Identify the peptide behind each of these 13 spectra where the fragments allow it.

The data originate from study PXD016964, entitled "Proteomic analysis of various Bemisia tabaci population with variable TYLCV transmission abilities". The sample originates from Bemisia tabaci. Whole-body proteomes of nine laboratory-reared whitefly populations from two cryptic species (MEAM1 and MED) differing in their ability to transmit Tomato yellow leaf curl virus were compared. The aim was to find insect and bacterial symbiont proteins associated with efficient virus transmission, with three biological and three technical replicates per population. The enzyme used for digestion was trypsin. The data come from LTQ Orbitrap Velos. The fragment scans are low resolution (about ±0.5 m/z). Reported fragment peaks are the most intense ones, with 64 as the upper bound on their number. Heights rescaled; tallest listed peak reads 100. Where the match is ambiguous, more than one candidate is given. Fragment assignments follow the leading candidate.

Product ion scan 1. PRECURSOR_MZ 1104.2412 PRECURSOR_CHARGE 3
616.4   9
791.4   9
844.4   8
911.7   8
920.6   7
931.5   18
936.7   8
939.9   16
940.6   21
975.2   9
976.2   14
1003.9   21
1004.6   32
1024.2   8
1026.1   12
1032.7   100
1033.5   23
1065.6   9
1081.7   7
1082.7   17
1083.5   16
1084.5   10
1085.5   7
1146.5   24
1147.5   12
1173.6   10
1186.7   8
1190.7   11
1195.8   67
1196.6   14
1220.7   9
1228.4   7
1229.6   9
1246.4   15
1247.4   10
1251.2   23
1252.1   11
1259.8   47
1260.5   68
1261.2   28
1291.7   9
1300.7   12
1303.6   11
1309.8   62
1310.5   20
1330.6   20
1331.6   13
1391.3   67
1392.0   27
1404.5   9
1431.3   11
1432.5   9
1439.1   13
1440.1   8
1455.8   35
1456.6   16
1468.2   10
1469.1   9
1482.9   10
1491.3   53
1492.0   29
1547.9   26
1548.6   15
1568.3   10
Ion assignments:
- y5, 616.4
- y7 +DI, 844.4
- y8 +S, 931.5
- y10 +NT, 1146.5
- y11 +L, 1259.8
- y12 +A, 1330.6
- y16++, 911.7
- y17++ +G, 939.9
- y22++, 1195.8
- y23++ +E, 1260.5
- y24++ +V, 1309.8
- y25++ +Y, 1391.3
- y26++ +E, 1455.8
- y27++ +A, 1491.3
- y28++ +I, 1547.9
- b7, 791.4
- b8 +E, 920.6
- b10 +YY, 1246.4
- b11 +G, 1303.6
- b19++, 1026.1
- b20++ +L, 1082.7
- b26++, 1404.5
- b27++ +Q, 1468.2
- b29++ +SI, 1568.3
- b9-H2O, 1065.6
- b10-H2O, 1228.4
- b10-NH3, 1229.6
- y9 or y20++, 1032.7
- y10 isotope, 1147.5
- b10 isotope, 1247.4
- y12 isotope, 1331.6
Hits:
- SQIAEYVEYYGGAGIQHIALNTSDIIQSIR selected as M+1	98%

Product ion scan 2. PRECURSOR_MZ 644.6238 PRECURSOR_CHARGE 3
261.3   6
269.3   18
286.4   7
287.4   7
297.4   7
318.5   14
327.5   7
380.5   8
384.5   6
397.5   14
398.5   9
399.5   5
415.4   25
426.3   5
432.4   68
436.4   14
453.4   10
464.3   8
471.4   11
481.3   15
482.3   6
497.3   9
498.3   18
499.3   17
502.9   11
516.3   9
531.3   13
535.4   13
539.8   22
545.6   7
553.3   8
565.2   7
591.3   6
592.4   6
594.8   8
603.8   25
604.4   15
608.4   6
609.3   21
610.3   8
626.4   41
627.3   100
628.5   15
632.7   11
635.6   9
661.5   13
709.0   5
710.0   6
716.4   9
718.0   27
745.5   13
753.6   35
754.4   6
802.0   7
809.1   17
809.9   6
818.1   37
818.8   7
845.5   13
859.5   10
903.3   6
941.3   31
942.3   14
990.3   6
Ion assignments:
- y5, 553.3
- y6 +Y, 716.4
- y8 +PQ, 941.3
- y8++, 471.4
- y10++ +HK, 603.8
- y11++ +D, 661.5
- y12++ +L, 718.0
- y13++ +A, 753.6
- y13+++, 502.9
- y14++ +E, 818.1
- b4, 497.3
- b8, 990.3
- b10++ +PQ, 608.4
- b5-H2O, 592.4
- y9++ or b9-H2O++, 535.4
- y15+++ or y10-H2O++, 594.8
- y8 isotope, 942.3
Hits:
- C[+45.9877]FEALDHKPQYSFGSR selected as M+1	99%

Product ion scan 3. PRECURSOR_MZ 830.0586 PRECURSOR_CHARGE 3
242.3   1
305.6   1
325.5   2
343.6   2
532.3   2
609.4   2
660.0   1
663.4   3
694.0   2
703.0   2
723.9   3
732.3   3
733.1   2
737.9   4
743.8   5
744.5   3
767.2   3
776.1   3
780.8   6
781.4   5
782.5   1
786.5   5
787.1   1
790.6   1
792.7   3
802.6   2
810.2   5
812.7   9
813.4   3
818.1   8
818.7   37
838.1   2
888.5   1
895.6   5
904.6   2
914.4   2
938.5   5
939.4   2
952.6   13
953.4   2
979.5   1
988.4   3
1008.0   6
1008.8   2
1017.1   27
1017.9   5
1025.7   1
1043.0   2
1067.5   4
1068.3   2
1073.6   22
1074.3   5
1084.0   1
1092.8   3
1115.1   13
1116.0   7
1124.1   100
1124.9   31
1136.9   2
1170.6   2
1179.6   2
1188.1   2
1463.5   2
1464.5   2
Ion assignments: -
Hits: no reliable match

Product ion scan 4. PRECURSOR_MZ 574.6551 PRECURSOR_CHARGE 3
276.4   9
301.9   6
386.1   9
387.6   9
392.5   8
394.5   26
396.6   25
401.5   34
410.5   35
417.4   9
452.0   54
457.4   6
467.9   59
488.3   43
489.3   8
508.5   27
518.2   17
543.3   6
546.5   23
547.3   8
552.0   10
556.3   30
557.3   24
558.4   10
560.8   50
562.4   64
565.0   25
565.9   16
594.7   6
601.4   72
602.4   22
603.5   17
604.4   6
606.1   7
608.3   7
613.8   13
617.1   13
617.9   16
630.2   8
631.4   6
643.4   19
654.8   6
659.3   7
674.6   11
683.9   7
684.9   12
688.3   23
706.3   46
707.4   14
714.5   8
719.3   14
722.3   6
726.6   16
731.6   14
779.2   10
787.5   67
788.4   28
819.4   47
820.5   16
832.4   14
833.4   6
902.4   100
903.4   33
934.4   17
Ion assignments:
- y4, 488.3
- y5 +I, 601.4
- y7 +DW, 902.4
- y7++, 452.0
- y8++ +I, 508.5
- b4, 518.2
- b6 +ST, 706.3
- b7 +I, 819.4
- b7++, 410.5
- b8 +D, 934.4
- b8++, 467.9
- b9++ +W, 560.8
- b12++ +IDI, 731.6
- y12-H2O++, 714.5
- b6-H2O, 688.3
- b10-H2O++, 608.3
- y6 or y13++, 787.5
- y4 isotope, 489.3
- b6 isotope, 707.4
- b7 isotope, 820.5
- y7 isotope, 903.4
Hits:
- FKIESTIDWIDILK selected as M+1	99%

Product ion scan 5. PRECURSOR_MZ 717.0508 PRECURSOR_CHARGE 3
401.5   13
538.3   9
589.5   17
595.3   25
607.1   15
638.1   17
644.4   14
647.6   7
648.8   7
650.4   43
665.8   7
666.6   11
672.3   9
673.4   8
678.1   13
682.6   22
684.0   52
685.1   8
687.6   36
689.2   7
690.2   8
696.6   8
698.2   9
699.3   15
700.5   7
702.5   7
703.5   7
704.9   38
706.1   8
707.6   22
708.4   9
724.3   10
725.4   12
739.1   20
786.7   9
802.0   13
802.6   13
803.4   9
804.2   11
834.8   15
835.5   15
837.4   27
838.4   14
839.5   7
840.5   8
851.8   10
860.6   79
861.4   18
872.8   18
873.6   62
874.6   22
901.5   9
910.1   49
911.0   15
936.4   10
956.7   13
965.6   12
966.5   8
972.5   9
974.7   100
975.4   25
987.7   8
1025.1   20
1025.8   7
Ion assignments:
- y4, 538.3
- y5 +G, 595.3
- y6 +E, 724.3
- y7 +L, 837.4
- y8 +V, 936.4
- y10++ +KL, 589.5
- y12++ +AD, 682.6
- y13++ +L, 739.1
- y15++ +NE, 860.6
- y16++ +V, 910.1
- y17++ +E, 974.7
- y17+++, 650.4
- y18++ +T, 1025.1
- y18+++, 684.0
- b6, 672.3
- b18++, 987.7
- b11++ or y16+++, 607.1
Hits:
- VTEVNELADKLVLEGHPER selected as M+1	99%

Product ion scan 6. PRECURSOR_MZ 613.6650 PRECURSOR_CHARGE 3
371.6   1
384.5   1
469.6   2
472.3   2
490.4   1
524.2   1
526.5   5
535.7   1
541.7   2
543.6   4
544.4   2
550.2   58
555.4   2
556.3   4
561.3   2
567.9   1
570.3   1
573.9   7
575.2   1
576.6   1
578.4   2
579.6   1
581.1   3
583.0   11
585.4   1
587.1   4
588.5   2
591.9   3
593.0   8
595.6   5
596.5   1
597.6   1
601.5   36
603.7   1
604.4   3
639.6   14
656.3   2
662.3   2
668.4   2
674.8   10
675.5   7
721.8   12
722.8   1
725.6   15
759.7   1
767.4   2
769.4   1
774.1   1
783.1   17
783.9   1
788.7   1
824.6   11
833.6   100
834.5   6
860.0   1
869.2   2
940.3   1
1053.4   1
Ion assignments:
- y5, 555.4
- y6 +L, 668.4
- y7 +V, 767.4
- y9++ +GL, 469.6
- y10++ +N, 526.5
- y11++ +I, 583.0
- y12++ +L, 639.6
- y13++ +A, 674.8
- y14++ +T, 725.6
- y15++ +D, 783.1
- y16++ +T, 833.6
- y17++ +A, 869.2
- b6, 561.3
- y16-H2O++, 824.6
- y16-H2O+++, 550.2
Hits:
- TATDTALINGLVLDHGAR selected as M+1	99%

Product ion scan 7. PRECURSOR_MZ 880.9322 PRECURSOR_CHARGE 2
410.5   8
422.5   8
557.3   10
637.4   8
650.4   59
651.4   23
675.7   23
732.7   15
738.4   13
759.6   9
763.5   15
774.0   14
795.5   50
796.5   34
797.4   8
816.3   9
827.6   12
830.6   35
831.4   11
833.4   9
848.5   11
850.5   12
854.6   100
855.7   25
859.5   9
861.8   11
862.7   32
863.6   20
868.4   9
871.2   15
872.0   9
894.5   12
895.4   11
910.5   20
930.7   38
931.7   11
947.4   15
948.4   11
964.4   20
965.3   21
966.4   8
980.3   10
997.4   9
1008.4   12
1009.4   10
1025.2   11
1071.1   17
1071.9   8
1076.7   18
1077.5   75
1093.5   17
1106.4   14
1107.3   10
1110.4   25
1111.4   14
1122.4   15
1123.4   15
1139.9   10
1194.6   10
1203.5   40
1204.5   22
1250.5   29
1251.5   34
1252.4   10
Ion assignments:
- y6, 738.4
- y7 +G, 795.5
- y8 +V, 894.5
- y11 +ANN[+0.9840], 1194.6
- y12 +G, 1251.5
- b6, 637.4
- b9 +NN[+0.9840]V, 965.3
- b9-H2O, 947.4
- b9 isotope, 966.4
- y12 isotope, 1252.4
Hits:
- C[+45.9877]FIVGANN[+0.9840]VGSTQFQK selected as M+1	40%
- C[+45.9877]FIVGAN[+0.9840]NVGSTQFQK selected as M+1	40%
- NVNDNPPVFLPYENK selected as M+1	5%
- C[+45.9877]FIVGANNVGSTQFQK selected as M+2	5%

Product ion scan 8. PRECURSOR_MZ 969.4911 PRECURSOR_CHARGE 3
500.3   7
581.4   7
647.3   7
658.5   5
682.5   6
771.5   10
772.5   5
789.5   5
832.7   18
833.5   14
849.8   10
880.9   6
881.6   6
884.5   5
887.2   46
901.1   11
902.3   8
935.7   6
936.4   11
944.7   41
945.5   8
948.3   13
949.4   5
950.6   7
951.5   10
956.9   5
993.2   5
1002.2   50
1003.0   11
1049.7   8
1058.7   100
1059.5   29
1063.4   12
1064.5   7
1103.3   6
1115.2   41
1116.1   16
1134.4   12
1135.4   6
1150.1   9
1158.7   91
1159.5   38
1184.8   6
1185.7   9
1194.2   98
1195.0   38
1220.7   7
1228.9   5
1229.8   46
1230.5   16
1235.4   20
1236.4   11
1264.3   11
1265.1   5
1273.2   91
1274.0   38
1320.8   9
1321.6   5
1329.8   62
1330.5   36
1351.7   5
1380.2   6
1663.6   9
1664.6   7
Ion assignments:
- y5, 647.3
- y8 +DSV, 948.3
- y9 +D, 1063.4
- y10 +A, 1134.4
- y11 +T, 1235.4
- y15, 1663.6
- y15++, 832.7
- y16++ +H, 901.1
- y17++ +S, 944.7
- y18++ +D, 1002.2
- y19++ +I, 1058.7
- y20++ +L, 1115.2
- y21++ +S, 1158.7
- y22++ +A, 1194.2
- y23++ +A, 1229.8
- y24++ +S, 1273.2
- y25++ +L, 1329.8
- b8, 789.5
- y12-H2O, 1330.5
- y23-H2O++, 1220.7
- y25-H2O++, 1320.8
- y8 isotope, 949.4
- y9 isotope, 1064.5
- y10 isotope, 1135.4
- y11 isotope, 1236.4
- y15 isotope, 1664.6
Hits:
- VFLSAASLIDSHPFAITADDSVFSEHK selected as M+2	99%

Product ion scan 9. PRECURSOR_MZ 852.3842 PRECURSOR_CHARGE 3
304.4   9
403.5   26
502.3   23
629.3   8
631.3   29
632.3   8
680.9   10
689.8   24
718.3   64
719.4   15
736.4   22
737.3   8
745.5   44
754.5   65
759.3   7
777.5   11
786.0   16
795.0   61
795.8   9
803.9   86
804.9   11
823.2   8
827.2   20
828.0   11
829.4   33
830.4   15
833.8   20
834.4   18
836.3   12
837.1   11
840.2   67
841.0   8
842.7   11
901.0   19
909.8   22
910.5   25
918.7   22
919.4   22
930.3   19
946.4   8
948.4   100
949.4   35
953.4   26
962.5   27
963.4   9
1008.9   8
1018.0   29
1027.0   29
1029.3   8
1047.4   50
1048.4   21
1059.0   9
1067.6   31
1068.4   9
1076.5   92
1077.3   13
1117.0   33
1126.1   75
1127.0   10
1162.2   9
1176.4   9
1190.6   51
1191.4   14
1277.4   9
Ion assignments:
- y4, 502.3
- y5 +E, 631.3
- y6 +S, 718.3
- y8 +TE, 948.4
- y9 +V, 1047.4
- y10 +E, 1176.4
- b5, 629.3
- b8 +SET, 946.4
- b11 +SED, 1277.4
- b12++ +T, 689.8
- b13++ +E, 754.5
- b14++ +V, 803.9
- b16++ +TE, 918.7
- b17++ +S, 962.5
- b18++ +E, 1027.0
- b19++ +V, 1076.5
- b20++ +V, 1126.1
- b21++ +E, 1190.6
- y7-H2O, 829.4
- b12-H2O++, 680.9
- b13-H2O++, 745.5
- b14-H2O++, 795.0
- b17-H2O++, 953.4
- b18-H2O++, 1018.0
- b19-H2O++, 1067.6
- b20-H2O++, 1117.0
- y5 isotope, 632.3
- y6 isotope, 719.4
- y7-H2O isotope, 830.4
- y8 isotope, 949.4
- y9 isotope, 1048.4
Hits:
- RQTDQSETSEDTEVTESEVVER selected as M+1	99%

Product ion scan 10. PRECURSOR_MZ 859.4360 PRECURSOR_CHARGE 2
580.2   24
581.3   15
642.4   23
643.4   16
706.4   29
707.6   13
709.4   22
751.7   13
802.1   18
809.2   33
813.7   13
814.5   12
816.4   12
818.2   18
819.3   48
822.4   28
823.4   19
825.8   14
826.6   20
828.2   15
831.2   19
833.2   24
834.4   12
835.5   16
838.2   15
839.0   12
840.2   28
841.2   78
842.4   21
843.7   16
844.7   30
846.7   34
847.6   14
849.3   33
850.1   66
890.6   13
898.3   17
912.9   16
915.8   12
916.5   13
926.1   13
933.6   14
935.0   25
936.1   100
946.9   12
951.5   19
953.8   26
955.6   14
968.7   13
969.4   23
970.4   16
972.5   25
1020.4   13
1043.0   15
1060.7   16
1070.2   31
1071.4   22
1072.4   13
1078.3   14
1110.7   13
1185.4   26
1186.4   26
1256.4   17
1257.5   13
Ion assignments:
- y4, 580.2
- y5 +E, 709.4
- y6 +L, 822.4
- y7 +F, 969.4
- y8 +T, 1070.2
- y9 +D, 1185.4
- y10 +A, 1256.4
- y14++, 802.1
- precursor-H2O++, 849.3
- y7 isotope, 970.4
- y8 isotope, 1071.4
- y10 isotope, 1257.5
Hits:
- LTGSTADTFLEYIER selected as M+2	99%

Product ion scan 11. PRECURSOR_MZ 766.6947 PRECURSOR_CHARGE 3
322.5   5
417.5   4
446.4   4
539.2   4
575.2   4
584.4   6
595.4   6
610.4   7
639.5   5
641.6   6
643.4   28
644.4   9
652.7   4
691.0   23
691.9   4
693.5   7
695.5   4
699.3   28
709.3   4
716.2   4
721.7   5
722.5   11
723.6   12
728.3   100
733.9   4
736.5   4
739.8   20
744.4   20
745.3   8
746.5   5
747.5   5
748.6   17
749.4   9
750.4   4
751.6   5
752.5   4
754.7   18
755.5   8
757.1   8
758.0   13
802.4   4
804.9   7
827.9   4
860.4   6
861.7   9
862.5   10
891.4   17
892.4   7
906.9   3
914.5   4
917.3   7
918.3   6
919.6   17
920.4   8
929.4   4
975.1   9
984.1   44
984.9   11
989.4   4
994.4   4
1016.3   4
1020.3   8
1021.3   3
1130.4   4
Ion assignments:
- y5, 643.4
- y6 +T, 744.4
- y7 +F, 891.4
- y9++ +FE, 584.4
- y10++ +N, 641.6
- y11++ +V, 691.0
- y12++ +D, 748.6
- y13++ +L, 804.9
- y14++ +N, 861.7
- y15++ +D, 919.6
- y16++ +E, 984.1
- y17+++ +K, 699.3
- y18+++ +S, 728.3
- b7, 802.4
- b8 +D, 917.3
- b10 +VN, 1130.4
- b11++ +F, 639.5
- b14++ +EFT, 827.9
- y16-H2O++, 975.1
- y5 isotope, 644.4
- y6 isotope, 745.3
- y7 isotope, 892.4
Hits:
- DSKEDNLDVNFEFTPENRK selected as M+1	99%

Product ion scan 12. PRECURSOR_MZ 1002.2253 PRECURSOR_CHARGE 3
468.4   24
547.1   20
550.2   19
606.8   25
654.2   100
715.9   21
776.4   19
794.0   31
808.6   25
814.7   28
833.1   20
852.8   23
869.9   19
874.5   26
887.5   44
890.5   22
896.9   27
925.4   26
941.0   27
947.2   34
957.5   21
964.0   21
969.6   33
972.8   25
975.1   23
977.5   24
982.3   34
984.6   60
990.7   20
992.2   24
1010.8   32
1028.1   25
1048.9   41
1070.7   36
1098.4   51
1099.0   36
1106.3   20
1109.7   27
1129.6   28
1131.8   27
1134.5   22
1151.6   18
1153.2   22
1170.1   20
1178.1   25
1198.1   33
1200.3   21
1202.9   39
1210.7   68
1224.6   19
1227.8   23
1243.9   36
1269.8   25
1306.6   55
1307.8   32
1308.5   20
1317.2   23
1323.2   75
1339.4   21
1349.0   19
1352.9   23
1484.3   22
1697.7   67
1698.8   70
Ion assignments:
- y8, 887.5
- y11 +PIL, 1210.7
- y18++, 992.2
- y20++ +DV, 1099.0
- y22++ +VV, 1198.1
- b9, 808.6
- b17, 1697.7
- b26++, 1323.2
- b24-H2O++, 1200.3
- a13, 1269.8
- b17 isotope, 1698.8
Hits:
- VVAVIGAVVDVQFDGDLPPILN[+0.9840]ALEVANR	35%

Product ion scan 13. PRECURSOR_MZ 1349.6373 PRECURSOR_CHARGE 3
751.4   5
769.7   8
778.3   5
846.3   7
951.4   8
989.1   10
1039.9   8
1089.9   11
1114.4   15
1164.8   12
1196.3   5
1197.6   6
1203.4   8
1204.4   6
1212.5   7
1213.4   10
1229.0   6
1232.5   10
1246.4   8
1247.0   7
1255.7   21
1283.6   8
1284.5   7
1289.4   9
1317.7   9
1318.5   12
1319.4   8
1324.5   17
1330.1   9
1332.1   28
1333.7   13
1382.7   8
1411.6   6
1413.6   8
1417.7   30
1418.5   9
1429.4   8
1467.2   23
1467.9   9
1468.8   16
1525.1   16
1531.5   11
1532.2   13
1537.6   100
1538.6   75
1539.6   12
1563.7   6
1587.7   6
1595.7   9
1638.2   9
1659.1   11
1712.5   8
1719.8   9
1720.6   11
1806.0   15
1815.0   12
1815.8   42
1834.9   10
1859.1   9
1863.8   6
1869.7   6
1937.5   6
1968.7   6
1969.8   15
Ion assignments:
- y7, 751.4
- y10 +TYV, 1114.4
- y11 +V, 1213.4
- y14++ +PVQ[+0.9840], 769.7
- y20++, 1039.9
- y22++ +SY, 1164.8
- y25++ +GSY, 1318.5
- y26++ +Q, 1382.7
- y28++ +VA, 1467.9
- y29++ +Q, 1532.2
- y34++, 1815.8
- b11, 1212.5
- b12 +A, 1283.6
- b13 +Q, 1411.6
- b14 +G, 1468.8
- b18, 1968.7
- b27++, 1417.7
- b28++ +V, 1467.2
- b35++, 1834.9
- y11-NH3, 1196.3
- y12-H2O, 1324.5
- b15-H2O, 1537.6
- y23++ or b24-H2O++, 1246.4
- b12 isotope, 1284.5
Hits:
- NFGVPNNEIQVAQGSYSYTGPDGIPVQ[+0.9840]VTYVADEGGFR	25%
- NFGVPNNEIQVAQ[+0.9840]GSYSYTGPDGIPVQVTYVADEGGFR	20%
These differ only in where the modification sits.